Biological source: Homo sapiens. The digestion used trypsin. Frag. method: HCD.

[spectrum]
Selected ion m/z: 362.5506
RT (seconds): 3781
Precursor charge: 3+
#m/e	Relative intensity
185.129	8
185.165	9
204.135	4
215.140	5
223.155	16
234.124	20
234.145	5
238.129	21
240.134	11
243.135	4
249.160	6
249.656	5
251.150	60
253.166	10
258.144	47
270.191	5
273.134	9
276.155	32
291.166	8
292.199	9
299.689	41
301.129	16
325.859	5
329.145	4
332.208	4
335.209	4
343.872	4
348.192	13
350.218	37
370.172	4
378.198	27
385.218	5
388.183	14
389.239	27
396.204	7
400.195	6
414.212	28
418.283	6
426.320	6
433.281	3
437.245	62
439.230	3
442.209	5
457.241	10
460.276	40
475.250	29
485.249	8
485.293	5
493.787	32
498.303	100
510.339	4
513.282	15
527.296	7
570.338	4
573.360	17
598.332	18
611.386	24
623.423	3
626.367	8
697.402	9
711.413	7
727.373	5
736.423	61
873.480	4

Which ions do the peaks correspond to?
276.155	y2 +Q[Deamidated]K
389.239	y3 +I
460.276	y4 +A
573.360	y5 +L
736.423	y6 +Y
873.480	y7 +H
437.245	y7^2
493.787	y8^2 +L
350.218	b3 +VLH
513.282	b4 +Y
626.367	b5 +L
697.402	b6 +A
258.144	y2-18
332.208	b3-18
185.165	a2
348.192	int(YLA)
414.212	int(LHY)
485.249	int(HYLA)
527.296	int(LHYL)

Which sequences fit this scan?
VLHYLAIQ[Deamidated]K (prob. 99%)

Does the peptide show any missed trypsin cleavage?
Count: 0.

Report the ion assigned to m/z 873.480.
m/z 873.480 represents y7, namely the last 7 residues (HYLAIQK), charge 1+.

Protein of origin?
Rab3 GTPase-activating protein catalytic subunit (RAB3GAP1, Q15042), residues 764 to 772.

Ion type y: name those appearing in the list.
y2, y3, y4, y5, y6, y7 and y8.